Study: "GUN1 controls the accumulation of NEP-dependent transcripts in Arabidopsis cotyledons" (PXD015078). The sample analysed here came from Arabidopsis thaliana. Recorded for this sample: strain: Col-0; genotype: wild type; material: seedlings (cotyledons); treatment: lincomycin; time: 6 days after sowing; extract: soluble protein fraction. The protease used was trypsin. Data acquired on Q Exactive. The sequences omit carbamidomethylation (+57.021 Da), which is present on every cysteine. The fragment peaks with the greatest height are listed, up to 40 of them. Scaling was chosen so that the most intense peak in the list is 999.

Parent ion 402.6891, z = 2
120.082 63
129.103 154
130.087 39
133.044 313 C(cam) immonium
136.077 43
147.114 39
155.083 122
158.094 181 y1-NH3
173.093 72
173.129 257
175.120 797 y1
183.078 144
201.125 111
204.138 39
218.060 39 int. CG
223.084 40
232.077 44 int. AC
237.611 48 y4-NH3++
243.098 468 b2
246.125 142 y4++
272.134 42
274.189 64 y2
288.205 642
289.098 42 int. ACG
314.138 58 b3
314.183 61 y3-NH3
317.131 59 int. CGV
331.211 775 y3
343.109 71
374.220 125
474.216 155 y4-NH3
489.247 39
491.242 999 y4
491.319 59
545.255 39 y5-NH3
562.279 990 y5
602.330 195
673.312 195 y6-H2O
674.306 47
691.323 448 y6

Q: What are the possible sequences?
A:
  [+42.0106]-AEACGVR 0.99

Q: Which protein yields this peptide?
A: Probable aldo-keto reductase 4 (At1g60710, Q93ZN2), residues 2 to 8; the same sequence is also encoded elsewhere (other genes: 13).

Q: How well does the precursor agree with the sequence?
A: Theoretical m/z = 402.6871, thus error = +5.0 ppm.

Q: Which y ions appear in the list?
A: y1, y2, y3, y4, y5 and y6.

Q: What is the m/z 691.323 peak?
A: m/z 691.323, ion y6, the last 6 residues (EACGVR), charge 1+.